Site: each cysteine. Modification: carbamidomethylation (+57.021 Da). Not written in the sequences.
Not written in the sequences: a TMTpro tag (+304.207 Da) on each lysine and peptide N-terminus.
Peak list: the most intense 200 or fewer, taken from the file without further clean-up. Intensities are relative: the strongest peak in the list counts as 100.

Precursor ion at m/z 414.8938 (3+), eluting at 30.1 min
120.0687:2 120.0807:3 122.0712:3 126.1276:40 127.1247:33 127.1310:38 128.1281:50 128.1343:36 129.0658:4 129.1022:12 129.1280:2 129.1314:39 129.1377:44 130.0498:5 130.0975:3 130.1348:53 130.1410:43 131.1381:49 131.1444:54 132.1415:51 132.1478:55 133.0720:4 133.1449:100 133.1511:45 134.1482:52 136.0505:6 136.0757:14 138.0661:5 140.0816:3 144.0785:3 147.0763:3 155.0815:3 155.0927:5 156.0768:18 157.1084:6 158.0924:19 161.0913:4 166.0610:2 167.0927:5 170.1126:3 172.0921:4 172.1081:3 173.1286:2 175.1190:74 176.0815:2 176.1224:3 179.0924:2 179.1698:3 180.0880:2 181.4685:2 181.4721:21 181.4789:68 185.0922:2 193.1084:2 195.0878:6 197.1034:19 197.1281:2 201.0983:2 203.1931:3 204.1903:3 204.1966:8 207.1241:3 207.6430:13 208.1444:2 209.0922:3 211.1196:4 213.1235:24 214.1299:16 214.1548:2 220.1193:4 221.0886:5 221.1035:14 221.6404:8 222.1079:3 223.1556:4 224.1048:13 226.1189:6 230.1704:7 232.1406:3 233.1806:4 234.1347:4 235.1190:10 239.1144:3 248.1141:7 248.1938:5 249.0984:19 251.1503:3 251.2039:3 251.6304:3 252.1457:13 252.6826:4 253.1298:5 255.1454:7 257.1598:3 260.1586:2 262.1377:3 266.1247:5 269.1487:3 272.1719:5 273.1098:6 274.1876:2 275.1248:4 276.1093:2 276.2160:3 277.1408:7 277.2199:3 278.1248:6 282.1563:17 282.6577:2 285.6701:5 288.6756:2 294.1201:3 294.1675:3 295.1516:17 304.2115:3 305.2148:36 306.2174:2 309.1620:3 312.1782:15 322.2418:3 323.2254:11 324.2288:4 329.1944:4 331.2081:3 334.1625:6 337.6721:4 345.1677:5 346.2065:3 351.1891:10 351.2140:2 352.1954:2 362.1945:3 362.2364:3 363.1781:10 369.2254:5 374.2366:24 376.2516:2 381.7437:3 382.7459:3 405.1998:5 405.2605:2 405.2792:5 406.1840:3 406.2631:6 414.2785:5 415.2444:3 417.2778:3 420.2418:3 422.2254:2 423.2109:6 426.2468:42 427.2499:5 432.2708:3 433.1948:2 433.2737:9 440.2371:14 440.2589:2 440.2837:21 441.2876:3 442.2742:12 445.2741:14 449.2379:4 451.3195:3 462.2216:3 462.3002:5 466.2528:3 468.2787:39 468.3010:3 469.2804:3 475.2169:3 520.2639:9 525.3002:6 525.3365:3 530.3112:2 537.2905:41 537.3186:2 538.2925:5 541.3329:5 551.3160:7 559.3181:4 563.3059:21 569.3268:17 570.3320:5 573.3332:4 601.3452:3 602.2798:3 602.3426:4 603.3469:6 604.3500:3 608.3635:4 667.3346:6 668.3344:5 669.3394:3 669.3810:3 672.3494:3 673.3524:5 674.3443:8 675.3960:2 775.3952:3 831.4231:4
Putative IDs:
  YTHPQHR: almost certain, 99%
PTMs: only the fixed ones | Molecular formula: C49[13C]7H84N16[15N]2O14 | Calculated monoisotopic mass: 1241.6590 Da | Mass error: +0.5 ppm | Share of listed intensity explained: 56% | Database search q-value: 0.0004 | Precursor neutral mass: 1241.660 Da
Assigned peaks: 175.1190 y1, 312.1782 y2, 440.2371 y3, 537.2905 y4, 269.1487 y4++, 674.3443 y5, 775.3952 y6, 468.2787 b1, 569.3268 b2, 466.2528 b5++, 157.1084 y1-H2O, 158.0924 y1-NH3, 294.1675 y2-H2O, 295.1516 y2-NH3, 422.2254 y3-H2O, 423.2109 y3-NH3, 520.2639 y4-NH3, 551.3160 b2-H2O, 440.2837 a1, 541.3329 a2, 363.1781 internal HPQ, 136.0757 imm Y, 305.2148 tag ion, 126.1276 reporter ion, 127.1247 reporter ion, 127.1310 reporter ion, 128.1281 reporter ion, 128.1343 reporter ion, 129.1280 reporter ion, 129.1314 reporter ion, 129.1377 reporter ion, 130.1348 reporter ion, 130.1410 reporter ion, 131.1381 reporter ion, 131.1444 reporter ion, 132.1415 reporter ion, 132.1478 reporter ion, 133.1449 reporter ion, 133.1511 reporter ion, 134.1482 reporter ion, 176.1224 y1 M+1, 306.2174 tag ion M+1, 441.2876 a1 M+1, 469.2804 b1 M+1, 538.2925 y4 M+1, 570.3320 b2 M+1

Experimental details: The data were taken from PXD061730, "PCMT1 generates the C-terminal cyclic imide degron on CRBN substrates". Organisms in this study: Homo sapiens and Mus musculus. Sample conditions: run type: fraction series; material: hippocampus; tmt channels: wild type and Crbn knockout mice (4 each); fraction: 7. The digestion used trypsin. Peptides were fragmented with HCD and the spectra were recorded on Orbitrap Eclipse.